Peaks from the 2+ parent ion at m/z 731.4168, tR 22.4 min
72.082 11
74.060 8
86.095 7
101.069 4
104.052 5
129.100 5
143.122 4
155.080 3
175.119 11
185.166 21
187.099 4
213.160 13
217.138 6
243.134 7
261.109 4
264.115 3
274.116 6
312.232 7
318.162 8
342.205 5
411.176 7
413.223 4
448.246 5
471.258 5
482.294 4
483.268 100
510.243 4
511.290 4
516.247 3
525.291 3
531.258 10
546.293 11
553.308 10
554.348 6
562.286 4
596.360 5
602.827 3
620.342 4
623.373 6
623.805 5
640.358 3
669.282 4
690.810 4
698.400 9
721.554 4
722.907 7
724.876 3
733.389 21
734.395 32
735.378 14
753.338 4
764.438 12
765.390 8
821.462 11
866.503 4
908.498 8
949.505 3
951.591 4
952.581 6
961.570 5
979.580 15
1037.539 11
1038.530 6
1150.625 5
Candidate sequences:
#1 VLVLESGPAIPPNR (99%)
Theoretical neutral mass: 1460.8351 Da
Share of listed intensity explained: 53%
Backbone bonds with an ion: 9 of 13
From protein: Dehydrogenase subunit (PP_1661, Q88MB3)
Taxon: Pseudomonas putida
What each peak is:
mz,ion
483.268,y4
185.166,a2
979.580,b10
213.160,b2
764.438,y7
72.082,imm. V
821.462,y8
1037.539,y10
175.119,y1
698.400,b7
908.498,y9
722.907,precursor-NH3^2+
243.134,int(LE)
312.232,b3
86.095,imm. L/I
623.373,b6-H2O
554.348,b5
961.570,b10-H2O
1150.625,y11
342.205,int(VLE)
596.360,y5
866.503,b9
951.591,a10
155.080,int(GP)

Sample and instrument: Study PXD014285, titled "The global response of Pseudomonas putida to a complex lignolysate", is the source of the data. Derived from Pseudomonas putida KT2440. The sample: strain: KT2440; material: cell pellet; time: 10 hours. Proteins were subjected to digestion with trypsin. What were the spectra measured on? 6550 iFunnel Q-TOF LC/MS.